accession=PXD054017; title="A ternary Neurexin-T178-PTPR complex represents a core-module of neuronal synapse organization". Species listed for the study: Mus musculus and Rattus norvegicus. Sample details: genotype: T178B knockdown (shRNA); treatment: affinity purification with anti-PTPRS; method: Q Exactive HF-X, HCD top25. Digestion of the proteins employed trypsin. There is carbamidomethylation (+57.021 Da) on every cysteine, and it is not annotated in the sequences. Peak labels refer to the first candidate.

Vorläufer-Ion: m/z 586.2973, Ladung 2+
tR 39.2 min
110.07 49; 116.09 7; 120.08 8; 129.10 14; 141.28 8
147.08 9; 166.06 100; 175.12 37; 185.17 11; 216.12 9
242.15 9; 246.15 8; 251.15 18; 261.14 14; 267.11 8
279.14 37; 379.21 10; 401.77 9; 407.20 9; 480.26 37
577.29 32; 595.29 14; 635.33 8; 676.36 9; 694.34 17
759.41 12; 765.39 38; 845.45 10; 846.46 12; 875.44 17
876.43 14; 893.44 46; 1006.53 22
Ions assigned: 175.12 -> y1 +R | 246.15 -> y2 +A | 480.26 -> y4 +YA | 595.29 -> y5 +D | 694.34 -> y6 +V | 765.39 -> y7 +A | 893.44 -> y8 +Q | 1006.53 -> y9 +L | 166.06 -> b1 +[Formyl]-H | 279.14 -> b2 +L | 407.20 -> b3 +Q | 875.44 -> y8-H2O | 876.43 -> y8-NH3 | 261.14 -> b2-H2O | 251.15 -> a2 | 379.21 -> a3 | 577.29 -> prec-H2O 2+ | 242.15 -> internal LQ | 110.07 -> imm(H)
Peptide: [Formyl]-HLQAVDYAAR
Confidence: probable
Also possible: none in contention
Modified residues: formylation on the N-terminus
Calculated mass: 1170.5782 Da
Error: +1.6 ppm
Backbone bonds with an ion: 8 of 9
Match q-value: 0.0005
Order not fixed by the main ion series: Y7-A8